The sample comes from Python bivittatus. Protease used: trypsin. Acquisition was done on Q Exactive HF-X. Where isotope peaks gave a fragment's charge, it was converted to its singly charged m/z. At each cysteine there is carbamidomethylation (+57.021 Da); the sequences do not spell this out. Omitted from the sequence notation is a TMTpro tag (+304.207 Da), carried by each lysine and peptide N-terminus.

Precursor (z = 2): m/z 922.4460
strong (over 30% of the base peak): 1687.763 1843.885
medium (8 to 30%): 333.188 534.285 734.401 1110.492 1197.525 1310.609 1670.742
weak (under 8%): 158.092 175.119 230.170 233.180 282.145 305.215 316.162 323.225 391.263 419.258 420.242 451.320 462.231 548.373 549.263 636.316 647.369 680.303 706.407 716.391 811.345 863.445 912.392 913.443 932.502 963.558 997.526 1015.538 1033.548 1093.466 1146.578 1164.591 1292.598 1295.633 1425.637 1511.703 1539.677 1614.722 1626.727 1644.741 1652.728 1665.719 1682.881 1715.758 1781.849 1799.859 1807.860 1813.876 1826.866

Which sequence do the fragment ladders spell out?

Given a precursor m/z of 922.4460 and a charge of 2+, the neutral mass equals 1842.877 Da.

y ladder, starting at 19.018 for water plus a proton, read from the C-terminus:
y1 175.119: +156.101 = R
y3 333.188: +158.069 = a gap that could be A + S, or G + T
y4 462.231: +129.043 = E
y5 549.263: +87.032 = S
y6 680.303: +131.040 = M
y7 811.345: +131.042 = M
y8 912.392: +101.047 = T
y10 1110.492: +198.100 = a gap that could be P + T
y11 1197.525: +87.033 = S
y12 1310.609: +113.084 = L/I
y13 1425.637: +115.028 = D
Intact peptide (MH+) less the final y ion: 418.25 = N with the terminal +304.21

b ladder from the N-terminus, baseline proton = 1.007:
b1 419.258: +418.251 = N with the terminal +304.21
b2 534.285: +115.027 = D
b3 647.369: +113.084 = L/I
b4 734.401: +87.032 = S
b6 932.502: +198.101 = a gap that could be P + T
b7 1033.548: +101.046 = T
b8 1164.591: +131.043 = M
b9 1295.633: +131.042 = M
b11 1511.703: +216.070 = a gap that could be D + T, or E + S
Spacing between the final b ion and MH+ minus water: 314.17 = an unread stretch

Putting the steps together: NDLS{198.101}TMMSE{158.069}R. This is not a full sequence. L stands for leucine or isoleucine, which have the same mass.

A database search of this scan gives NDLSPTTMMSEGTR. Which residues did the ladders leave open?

PT weighs 198.100, for the gap of 198.101.
GT weighs 158.069, for the gap of 158.069.
The whole peptide comes to 1842.878 Da, against 1842.877 measured.

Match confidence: 99%
Fragment assignments: 1843.885 [precursor], 1310.609 [y12], 534.285 [b2], 1110.492 [y10], 734.401 [b4], 333.188 [y3], 1197.525 [y11], 647.369 [b3], 175.119 [y1], 419.258 [b1], 1425.637 [y13], 1015.538 [b7-H2O], 305.215 [intact tag], 913.443 [precursor-H2O(2+)], 549.263 [y5], 680.303 [y6], 316.162 [y3-NH3], 158.092 [y1-NH3], 811.345 [y7], 1033.548 [b7], 1164.591 [b8], 706.407 [a4], 716.391 [b4-H2O], 932.502 [b6], 1146.578 [b8-H2O], 1295.633 [b9], 912.392 [y8], 1093.466 [y10-NH3], 1511.703 [b11], 1292.598 [y12-H2O], 462.231 [y4], 391.263 [a1]